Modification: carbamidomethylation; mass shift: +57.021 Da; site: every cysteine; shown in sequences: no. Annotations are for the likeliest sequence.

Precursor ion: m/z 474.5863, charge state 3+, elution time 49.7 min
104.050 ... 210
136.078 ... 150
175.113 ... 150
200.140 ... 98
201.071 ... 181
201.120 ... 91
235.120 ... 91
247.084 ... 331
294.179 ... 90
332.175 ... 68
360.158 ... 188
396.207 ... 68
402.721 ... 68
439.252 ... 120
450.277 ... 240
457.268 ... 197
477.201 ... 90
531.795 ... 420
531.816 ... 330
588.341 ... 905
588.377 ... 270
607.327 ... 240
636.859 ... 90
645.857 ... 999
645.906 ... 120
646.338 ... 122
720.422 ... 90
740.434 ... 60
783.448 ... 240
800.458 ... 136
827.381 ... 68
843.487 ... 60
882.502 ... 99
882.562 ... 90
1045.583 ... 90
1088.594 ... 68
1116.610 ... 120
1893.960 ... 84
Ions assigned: 800.458 is y6 | 531.795 is y8++ | 588.341 is y9++ | 645.857 is y10++ | 360.158 is b3 | 882.502 is y7-NH3 | 636.859 is y10-H2O++ | 104.050 is imm M | 136.078 is imm Y
ID: MDLYVCLRPVR
Probability: 0.90
Modified residues: only the fixed ones
Share of listed intensity explained: 45%
Cleavages seen: 4 of 10
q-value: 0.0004
Source protein: Isocitrate dehydrogenase [NADP] (icd, P56063)
Organism: Helicobacter pylori
Precursor neutral mass: 1420.737 Da
Residues the ladder does not order: Y4-V5, C6-R11

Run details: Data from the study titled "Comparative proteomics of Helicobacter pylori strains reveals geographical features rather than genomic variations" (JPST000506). Conditions of this sample: organism: Helicobacter pylori. The proteins underwent trypsin digestion.